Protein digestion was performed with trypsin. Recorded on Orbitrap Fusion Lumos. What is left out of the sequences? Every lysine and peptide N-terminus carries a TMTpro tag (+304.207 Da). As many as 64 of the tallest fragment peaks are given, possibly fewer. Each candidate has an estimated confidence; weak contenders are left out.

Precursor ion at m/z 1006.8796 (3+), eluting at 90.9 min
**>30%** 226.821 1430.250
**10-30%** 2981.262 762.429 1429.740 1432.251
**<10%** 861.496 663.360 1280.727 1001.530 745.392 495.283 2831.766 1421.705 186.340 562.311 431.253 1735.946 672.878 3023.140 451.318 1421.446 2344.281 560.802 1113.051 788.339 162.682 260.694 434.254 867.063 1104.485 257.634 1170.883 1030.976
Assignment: EGATVVQMYLQDVTASMSRPVK
Assignment confidence: very likely
Competing matches: none
Mods: only the fixed ones
Calculated mass: 3017.6175 Da
Mass error: -0.2 ppm
Matched intensity: 17%
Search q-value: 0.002
Stretches of unproven order: G2-A3, Q7-Y9, L10-V13, T14-V21
Fragment assignments:
- y1, 451.318
- y9, 1280.727
- y13, 1735.946
- b1, 434.254
- b3, 562.311
- b4, 663.360
- b5, 762.429
- b6, 861.496